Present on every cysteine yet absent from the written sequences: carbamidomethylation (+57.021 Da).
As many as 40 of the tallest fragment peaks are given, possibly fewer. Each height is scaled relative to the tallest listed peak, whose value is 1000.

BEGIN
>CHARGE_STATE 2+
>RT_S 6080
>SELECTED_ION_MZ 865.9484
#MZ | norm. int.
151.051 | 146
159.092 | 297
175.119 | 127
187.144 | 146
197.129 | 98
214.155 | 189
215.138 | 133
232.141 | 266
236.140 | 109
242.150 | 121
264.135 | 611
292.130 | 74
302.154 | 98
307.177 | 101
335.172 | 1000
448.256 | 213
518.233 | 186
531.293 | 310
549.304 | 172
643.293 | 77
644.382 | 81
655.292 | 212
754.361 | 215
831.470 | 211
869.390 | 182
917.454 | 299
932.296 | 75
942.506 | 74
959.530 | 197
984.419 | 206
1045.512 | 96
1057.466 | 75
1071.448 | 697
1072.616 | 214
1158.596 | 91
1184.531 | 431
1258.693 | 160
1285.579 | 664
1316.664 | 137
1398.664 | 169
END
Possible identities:
- GMLISALQPNESMALR, probability 90%
Mods: none
Chemical formula: C73H127N21O23S2
Calculated mass: 1729.8855 Da
Intensity explained: 9%
Bonds covered: 6 of 15
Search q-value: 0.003
From protein: TOG domain-containing protein (A0A8R2M1S6)
Taxon: Bombyx mori
Observed mass: 1729.882 Da
Peak annotations: 917.454 -> y8, 1316.664 -> y12, 175.119 -> y1, 302.154 -> b3, 1045.512 -> y9, 1158.596 -> y10

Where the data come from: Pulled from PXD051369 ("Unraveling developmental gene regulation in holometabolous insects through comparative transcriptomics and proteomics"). Material from Bombyx mori was analysed. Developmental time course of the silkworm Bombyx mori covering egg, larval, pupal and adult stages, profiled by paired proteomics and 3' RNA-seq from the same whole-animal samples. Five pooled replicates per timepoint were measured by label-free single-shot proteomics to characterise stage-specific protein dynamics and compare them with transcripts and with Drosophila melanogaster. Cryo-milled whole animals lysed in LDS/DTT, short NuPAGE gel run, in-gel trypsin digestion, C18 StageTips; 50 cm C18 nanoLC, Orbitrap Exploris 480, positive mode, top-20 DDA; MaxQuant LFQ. Protease for the digest: trypsin. MS2 spectra: HCD, acquired on Orbitrap Exploris 480.